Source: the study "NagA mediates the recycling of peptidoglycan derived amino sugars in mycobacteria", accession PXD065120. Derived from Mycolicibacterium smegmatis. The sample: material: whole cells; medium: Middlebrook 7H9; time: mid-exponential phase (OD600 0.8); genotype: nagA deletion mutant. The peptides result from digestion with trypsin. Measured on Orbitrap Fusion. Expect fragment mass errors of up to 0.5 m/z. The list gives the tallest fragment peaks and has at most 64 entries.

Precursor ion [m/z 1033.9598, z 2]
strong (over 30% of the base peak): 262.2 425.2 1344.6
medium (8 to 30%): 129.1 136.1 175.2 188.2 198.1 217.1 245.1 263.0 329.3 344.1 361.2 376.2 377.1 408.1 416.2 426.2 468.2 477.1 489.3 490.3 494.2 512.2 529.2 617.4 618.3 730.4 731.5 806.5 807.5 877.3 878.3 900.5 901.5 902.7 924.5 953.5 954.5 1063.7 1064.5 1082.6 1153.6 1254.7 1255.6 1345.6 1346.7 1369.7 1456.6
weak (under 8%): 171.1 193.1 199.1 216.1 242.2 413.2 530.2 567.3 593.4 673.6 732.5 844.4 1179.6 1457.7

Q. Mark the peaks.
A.
y1 +R: 175.2
y3 +GP: 329.3
y4 +S: 416.2
y5 +L: 529.2
y8 +GGY: 806.5
y9 +F: 953.5
y10 +E: 1082.6
y11 +A: 1153.6
y12 +T: 1254.7
y13 +D: 1369.7
y14 +S: 1456.6
b2 +M[Oxidation]N: 262.2
b3 +Y: 425.2
b4 +S: 512.2
y7-H2O: 731.5
y10-H2O: 1064.5
b2-NH3: 245.1
b3-NH3: 408.1
b4-H2O: 494.2
b5-H2O: 593.4
Y immonium: 136.1
b3 13C: 426.2
y8 13C: 807.5
y9 13C: 954.5
y12 13C: 1255.6
y14 13C: 1457.7

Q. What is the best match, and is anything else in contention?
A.
1. M[Oxidation]NYSVSDTAEFGGYLSGPR, probability 99%

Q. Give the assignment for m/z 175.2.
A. That's y1 at m/z 175.2, in other words the last residue (R), charge 1+.